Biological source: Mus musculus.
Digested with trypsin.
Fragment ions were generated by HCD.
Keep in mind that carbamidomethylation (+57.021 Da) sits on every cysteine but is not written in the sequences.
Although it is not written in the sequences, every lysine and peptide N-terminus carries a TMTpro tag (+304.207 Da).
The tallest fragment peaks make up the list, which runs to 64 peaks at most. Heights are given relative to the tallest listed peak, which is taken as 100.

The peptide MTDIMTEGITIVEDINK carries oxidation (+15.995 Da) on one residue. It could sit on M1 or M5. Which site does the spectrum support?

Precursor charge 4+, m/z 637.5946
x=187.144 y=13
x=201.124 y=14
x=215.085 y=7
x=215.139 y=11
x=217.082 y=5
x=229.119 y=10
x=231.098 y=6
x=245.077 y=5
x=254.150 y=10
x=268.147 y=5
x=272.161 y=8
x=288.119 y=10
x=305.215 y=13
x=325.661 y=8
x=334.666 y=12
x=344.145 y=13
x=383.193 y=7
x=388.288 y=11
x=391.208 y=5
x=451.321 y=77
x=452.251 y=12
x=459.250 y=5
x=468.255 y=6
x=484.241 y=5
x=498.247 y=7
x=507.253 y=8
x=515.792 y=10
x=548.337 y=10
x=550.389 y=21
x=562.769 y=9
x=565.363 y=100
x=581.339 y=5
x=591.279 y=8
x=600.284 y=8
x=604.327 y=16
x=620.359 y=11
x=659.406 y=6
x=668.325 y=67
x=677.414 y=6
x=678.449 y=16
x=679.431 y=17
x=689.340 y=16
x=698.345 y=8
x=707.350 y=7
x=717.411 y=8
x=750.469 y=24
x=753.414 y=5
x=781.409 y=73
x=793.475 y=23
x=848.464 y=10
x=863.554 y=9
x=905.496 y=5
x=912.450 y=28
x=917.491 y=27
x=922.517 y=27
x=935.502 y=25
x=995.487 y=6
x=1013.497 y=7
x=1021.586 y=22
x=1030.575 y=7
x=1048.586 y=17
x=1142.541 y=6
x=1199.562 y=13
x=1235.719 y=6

Modification at M1 explains b1 at 452.251, b3 at 668.325 and b4 at 781.409; modification at M5 does not. The site turns out to be M1: M[Oxidation]TDIMTEGITIVEDINK.

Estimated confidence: very strong
Peak annotations:
187.144	int. IT-CO
201.124	int. DI-CO
215.139	int. IT
217.082	int. TD
229.119	int. DI
231.098	int. TE
245.077	int. ED
254.150	int. GIT-H2O
272.161	int. GIT
288.119	int. TEG
305.215	cleaved tag
344.145	int. VED
451.321	y1
452.251	b1
548.337	y2-NH3
565.363	y2
604.327	b3-CH4SO
668.325	b3
678.449	y3
717.411	b4-CH4SO
753.414	a4
781.409	b4
793.475	y4
905.496	y5-NH3
912.450	b5
922.517	y5
995.487	b6-H2O
1013.497	b6
1021.586	y6
1142.541	b7
1199.562	b8
1235.719	y8